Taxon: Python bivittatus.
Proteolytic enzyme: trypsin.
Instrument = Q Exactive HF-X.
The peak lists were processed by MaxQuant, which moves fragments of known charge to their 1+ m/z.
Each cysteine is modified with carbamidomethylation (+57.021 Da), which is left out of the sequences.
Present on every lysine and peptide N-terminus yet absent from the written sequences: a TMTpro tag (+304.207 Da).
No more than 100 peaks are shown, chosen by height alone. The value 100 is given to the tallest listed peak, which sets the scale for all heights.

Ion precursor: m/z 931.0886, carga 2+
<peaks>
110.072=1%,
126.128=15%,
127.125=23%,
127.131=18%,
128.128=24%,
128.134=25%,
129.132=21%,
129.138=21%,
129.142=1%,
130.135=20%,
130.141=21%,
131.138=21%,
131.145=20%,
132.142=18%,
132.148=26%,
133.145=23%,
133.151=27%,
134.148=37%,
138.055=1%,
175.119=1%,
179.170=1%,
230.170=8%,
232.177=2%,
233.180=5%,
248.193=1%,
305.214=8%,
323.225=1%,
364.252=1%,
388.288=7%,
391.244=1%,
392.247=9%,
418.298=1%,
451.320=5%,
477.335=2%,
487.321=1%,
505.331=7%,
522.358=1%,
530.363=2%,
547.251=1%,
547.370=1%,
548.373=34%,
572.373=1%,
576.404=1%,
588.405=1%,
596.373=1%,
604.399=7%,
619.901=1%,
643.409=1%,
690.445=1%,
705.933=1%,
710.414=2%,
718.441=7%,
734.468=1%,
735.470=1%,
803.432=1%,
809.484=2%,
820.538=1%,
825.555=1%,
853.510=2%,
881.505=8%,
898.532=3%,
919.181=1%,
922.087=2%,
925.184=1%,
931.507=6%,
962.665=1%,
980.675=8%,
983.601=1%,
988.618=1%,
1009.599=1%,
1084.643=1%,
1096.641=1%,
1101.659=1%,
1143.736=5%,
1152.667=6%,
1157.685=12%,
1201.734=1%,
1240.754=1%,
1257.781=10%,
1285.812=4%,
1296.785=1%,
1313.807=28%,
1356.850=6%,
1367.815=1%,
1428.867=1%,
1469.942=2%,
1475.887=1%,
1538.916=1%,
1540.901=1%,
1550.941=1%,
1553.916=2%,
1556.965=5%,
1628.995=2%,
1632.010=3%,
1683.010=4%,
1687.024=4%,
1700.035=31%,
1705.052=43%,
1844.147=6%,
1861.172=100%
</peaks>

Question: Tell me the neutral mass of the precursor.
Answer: Take the m/z, subtract 1.00728, multiply what remains by 2, and you get 1860.163 Da.

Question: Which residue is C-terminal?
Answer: Lysine [K].

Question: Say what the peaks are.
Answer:
mz,ion
451.320,y1
548.373,y2
980.675,y3
1143.736,y4
572.373,y4^2
1257.781,y5
1356.850,y6
1469.942,y7
735.470,y7^2
392.247,b1
505.331,b2
604.399,b3
718.441,b4
881.505,b5
1313.807,b6
705.933,b7^2
530.363,y2-18
962.665,y3-18
1240.754,y5-17
487.321,b2-18
1296.785,b6-17
364.252,a1
477.335,a2
576.404,a3
690.445,a4
853.510,a5
1285.812,a6
922.087,prec-18^2
1861.172,prec
710.414,internal NYK
809.484,internal VNYK
305.214,whole tag
126.128,reporter ion
127.125,reporter ion
127.131,reporter ion
128.128,reporter ion
128.134,reporter ion
129.132,reporter ion
129.138,reporter ion
129.142,reporter ion
130.135,reporter ion
130.141,reporter ion
131.138,reporter ion
131.145,reporter ion
132.142,reporter ion
132.148,reporter ion
133.145,reporter ion
133.151,reporter ion
134.148,reporter ion

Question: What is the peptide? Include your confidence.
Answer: SIVNYKPK
Probability correct: 0.99

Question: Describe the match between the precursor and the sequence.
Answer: The m/z should be 931.0900 in theory, so the error is -1.5 ppm.

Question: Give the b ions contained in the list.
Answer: b1, b2, b3, b4, b5, b6 and b7.